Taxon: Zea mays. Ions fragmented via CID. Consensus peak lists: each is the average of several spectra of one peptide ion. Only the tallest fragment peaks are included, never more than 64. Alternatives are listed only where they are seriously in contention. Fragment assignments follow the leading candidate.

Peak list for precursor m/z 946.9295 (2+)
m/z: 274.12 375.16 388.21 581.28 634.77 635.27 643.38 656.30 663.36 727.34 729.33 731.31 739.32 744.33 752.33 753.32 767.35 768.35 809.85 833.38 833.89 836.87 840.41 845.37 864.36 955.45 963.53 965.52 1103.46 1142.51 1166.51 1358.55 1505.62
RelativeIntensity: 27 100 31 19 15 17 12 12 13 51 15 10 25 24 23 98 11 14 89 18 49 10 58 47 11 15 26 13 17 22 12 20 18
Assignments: y4 at 388.21, y7 +C[Carbamidomethyl]GF at 752.33, y11 at 1166.51, b2 +C[Carbamidomethyl]L at 274.12, b3 +T at 375.16, b6 +PPS at 656.30, b7 +A at 727.34, b8 +L at 840.41, b9 +D at 955.45, b13 at 1358.55, b14 +F at 1505.62, internal PPSALD at 581.28
Best candidate: C[Carbamidomethyl]LTPPSALDGEC[Carbamidomethyl]GFLAAN (99%)
Modified residues: carbamidomethylation on C1 and carbamidomethylation on C12
Calculated mass: 1891.8444 Da
Matched intensity: 41%
Cleavages seen: 9 of 17